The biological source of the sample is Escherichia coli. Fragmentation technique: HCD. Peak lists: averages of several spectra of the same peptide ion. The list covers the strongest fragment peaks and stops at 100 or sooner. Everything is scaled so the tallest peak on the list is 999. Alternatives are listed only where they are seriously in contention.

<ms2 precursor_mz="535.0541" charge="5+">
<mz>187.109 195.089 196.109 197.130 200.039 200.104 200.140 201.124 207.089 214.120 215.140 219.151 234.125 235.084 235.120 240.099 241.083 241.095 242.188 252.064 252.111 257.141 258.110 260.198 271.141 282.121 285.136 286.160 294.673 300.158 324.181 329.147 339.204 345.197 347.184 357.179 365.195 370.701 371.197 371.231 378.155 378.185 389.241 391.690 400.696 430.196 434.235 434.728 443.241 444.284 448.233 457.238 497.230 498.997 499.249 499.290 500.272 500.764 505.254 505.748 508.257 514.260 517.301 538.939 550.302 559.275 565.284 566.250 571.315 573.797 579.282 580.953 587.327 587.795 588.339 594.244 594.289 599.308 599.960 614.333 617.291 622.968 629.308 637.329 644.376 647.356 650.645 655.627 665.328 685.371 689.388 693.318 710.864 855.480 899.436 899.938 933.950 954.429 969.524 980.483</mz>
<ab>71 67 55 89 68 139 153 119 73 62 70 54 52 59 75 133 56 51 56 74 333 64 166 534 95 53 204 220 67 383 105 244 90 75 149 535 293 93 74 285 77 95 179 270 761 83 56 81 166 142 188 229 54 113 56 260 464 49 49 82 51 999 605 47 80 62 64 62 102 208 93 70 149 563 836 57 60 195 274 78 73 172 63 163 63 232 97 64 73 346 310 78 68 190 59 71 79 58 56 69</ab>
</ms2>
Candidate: HNLPHNSLNFVFHGGS(+79.97)GSTAQEIK, probability 80%; alternatively HNLPHNSLNFVFHGGSGS(+79.97)TAQEIK, probability 20%
The site of the modification is ambiguous.
Protein match: Fructose-bisphosphate aldolase class 2 (fbaA, P0AB71); Residues: 253-276; Species: Escherichia coli
Peak identities for the leading candidate:
int. HG	195.089
int. AQ	200.104
int. SL	201.124
b2-NH3	235.084
int. PH	235.120
int. QE-H2O	240.099
y2-H2O	242.188
b2	252.111
int. FH-CO	257.141
int. QE	258.110
y2	260.198
int. FH	285.136
y5-NH3++	286.160
y5++	294.673
b5++	300.158
int. AQE	329.147
y6++	345.197
b3-H2O	347.184
b6++	357.179
b3	365.195
int. QEI	371.197
y3-H2O	371.231
y3	389.241
b7-H2O++	391.690
b7++	400.696
int. TAQE	430.196
b8-H2O++	448.233
b8++	457.238
y4-H2O	499.290
y4-NH3	500.272
b9-H2O++	505.254
b9-NH3++	505.748
int. NFVF	508.257
b9++	514.260
y4	517.301
b14+++	538.939
y5-NH3	571.315
b10-NH3++	579.282
b10++	587.795
y5	588.339
b5	599.308
b11++	637.329
y6	689.388
b12++	710.864
b17-H3PO4++	899.436
b17-H3PO4++ isotope	899.938